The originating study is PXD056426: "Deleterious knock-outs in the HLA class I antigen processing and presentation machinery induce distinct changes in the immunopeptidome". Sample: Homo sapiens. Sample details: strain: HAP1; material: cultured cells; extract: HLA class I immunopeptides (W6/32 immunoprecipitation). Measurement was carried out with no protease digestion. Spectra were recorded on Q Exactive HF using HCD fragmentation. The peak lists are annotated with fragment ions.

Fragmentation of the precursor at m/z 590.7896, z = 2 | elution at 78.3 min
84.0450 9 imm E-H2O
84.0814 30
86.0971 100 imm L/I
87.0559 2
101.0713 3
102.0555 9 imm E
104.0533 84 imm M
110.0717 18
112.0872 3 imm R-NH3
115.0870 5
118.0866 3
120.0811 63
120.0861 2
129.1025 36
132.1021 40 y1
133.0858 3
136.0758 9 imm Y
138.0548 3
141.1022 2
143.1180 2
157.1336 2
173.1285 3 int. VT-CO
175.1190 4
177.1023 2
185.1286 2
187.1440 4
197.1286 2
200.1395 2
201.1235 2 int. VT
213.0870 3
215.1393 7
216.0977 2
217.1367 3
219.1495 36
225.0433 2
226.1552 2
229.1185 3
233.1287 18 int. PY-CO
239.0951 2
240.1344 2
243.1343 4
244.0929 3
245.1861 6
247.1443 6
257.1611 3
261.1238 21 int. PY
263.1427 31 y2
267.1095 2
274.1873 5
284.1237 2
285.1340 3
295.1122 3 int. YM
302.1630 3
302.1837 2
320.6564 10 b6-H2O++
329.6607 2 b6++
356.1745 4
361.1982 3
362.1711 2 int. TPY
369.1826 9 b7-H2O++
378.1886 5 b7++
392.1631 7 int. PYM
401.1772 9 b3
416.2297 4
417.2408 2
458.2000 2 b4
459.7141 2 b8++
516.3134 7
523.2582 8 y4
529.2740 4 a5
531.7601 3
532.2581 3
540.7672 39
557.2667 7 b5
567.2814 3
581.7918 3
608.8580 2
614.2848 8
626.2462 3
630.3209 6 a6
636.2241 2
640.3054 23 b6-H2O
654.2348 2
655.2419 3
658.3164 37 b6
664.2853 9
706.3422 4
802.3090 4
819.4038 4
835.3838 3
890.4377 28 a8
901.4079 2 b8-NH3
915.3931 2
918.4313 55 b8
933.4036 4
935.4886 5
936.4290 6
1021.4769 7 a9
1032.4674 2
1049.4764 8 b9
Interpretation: REDGVTPYMI
Probability: 99%
Alternative assignments: none close
Molecular formula: C51H81N13O17S; Monoisotopic mass: 1179.5594 Da; Mass error: +4.4 ppm; Bond coverage: 7 of 9; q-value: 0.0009; Taxon: Homo sapiens; Precursor neutral mass: 1179.565 Da; Order not shown by the fragments: R1-D3